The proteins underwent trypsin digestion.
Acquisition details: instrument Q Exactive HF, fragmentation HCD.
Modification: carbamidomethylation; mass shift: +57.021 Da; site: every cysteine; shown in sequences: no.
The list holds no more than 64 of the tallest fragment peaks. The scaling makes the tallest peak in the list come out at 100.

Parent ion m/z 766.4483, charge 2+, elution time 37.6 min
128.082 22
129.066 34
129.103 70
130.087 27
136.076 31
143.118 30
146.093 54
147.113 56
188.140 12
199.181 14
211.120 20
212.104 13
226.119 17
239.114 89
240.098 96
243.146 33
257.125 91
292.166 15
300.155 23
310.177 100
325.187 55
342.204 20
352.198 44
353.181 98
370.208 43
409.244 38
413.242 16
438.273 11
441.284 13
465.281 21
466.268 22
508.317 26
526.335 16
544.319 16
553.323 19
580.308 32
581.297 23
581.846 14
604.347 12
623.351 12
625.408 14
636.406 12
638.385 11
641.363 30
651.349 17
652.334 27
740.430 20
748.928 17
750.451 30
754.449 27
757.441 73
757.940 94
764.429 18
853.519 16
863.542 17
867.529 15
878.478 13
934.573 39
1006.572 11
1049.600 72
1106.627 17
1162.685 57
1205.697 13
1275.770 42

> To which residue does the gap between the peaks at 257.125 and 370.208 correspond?
With a residue mass of 113.084, leucine or isoleucine (L/I) matches the gap of 113.083.

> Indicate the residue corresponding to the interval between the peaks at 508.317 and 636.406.
The interval measures 128.089 and matches lysine (K), residue mass 128.095.

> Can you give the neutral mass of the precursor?
Applying (m/z − 1.00728) × 2 yields 1530.882 Da.

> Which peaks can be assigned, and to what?
y1-H2O+ = 129.103, y1-NH3+ = 130.087, imm(Y) = 136.076, y1+ = 147.113, b2-H2O+ = 239.114, b2-NH3+ = 240.098, int. NK = 243.146, b2+ = 257.125, y2-H2O+ = 292.166, int. IDA = 300.155, y2+ = 310.177, int. IID = 342.204, b3-H2O+ = 352.198, b3-NH3+ = 353.181, b3+ = 370.208, y3+ = 409.244, int. IIDA = 413.242, int. NKVV = 441.284, b4-H2O+ = 465.281, b4-NH3+ = 466.268, y4+ = 508.317, b10-H2O++ = 553.323, b5-H2O+ = 580.308, b5-NH3+ = 581.297, y10++ = 581.846, y5+ = 636.406, y11++ = 638.385, b6-H2O+ = 651.349, b6-NH3+ = 652.334, y6+ = 750.451, precursor-H2O++ = 757.441, precursor-NH3++ = 757.940, b7-H2O+ = 764.429, y7+ = 863.542, b8-H2O+ = 878.478, y8+ = 934.573, b9-H2O+ = 1006.572, y9+ = 1049.600, b10-NH3+ = 1106.627, y10+ = 1162.685, b11-NH3+ = 1205.697, y11+ = 1275.770

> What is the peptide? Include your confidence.
QQIIDAINKVVYK
Certainty: 99%

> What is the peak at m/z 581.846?
For m/z 581.846, the assignment is y10++: the last 10 residues (IDAINKVVYK), charge 2+.